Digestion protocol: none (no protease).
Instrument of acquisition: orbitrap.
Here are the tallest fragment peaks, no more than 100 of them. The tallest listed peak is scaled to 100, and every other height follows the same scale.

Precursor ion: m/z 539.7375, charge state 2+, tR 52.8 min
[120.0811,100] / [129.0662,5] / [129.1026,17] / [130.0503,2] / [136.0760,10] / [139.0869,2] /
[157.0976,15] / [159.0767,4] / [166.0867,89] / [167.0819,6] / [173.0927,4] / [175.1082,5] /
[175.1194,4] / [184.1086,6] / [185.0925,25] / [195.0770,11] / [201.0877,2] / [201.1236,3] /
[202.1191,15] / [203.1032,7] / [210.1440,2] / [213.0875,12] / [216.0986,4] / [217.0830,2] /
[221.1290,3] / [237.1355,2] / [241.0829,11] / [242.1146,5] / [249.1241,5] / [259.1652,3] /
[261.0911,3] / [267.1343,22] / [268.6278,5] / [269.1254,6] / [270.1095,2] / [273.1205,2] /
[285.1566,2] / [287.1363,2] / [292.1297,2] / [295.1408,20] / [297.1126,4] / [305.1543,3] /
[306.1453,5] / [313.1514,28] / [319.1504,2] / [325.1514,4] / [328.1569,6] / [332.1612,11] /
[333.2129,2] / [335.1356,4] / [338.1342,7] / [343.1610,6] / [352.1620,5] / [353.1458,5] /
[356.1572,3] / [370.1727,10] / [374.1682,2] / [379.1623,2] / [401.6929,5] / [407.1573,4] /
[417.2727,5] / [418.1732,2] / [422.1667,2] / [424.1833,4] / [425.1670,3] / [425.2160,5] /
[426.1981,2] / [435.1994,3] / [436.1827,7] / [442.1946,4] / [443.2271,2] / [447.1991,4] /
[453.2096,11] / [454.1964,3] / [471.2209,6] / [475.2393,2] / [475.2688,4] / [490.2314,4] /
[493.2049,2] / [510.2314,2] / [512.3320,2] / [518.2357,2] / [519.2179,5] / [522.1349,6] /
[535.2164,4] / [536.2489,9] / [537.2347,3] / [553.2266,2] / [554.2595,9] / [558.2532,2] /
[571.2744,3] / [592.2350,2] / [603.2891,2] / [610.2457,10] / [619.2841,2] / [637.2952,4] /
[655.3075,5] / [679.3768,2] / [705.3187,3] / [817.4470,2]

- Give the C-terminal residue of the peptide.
  Phenylalanine, F.

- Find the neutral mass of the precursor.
  By the relation M = (m/z − 1.00728) × 2, M is 1077.460 Da.

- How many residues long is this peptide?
  The peptide has 10 residues.

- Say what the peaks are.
  y1 (166.0867), y2 (267.1343), b2 (241.0829), b3 (338.1342), b4 (425.1670), b5 (553.2266), b6 (610.2457), y2-H2O (249.1241), b4-H2O (407.1573), b5-H2O (535.2164), b6-H2O (592.2350), a2 (213.0875), int. QGT-H2O (269.1254), int. SQG (273.1205), int. QGT (287.1363), int. PSQ-H2O (295.1408), int. PSQ (313.1514), int. PSQG (370.1727), int. SQGT (374.1682), int. EPSQ (442.1946), int. PSQGT (471.2209), immonium F (120.0811)

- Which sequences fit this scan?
  [Gln->pyro-Glu]-QEPSQGTTTF
Chance of being right: 99%

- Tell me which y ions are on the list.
  y1 and y2.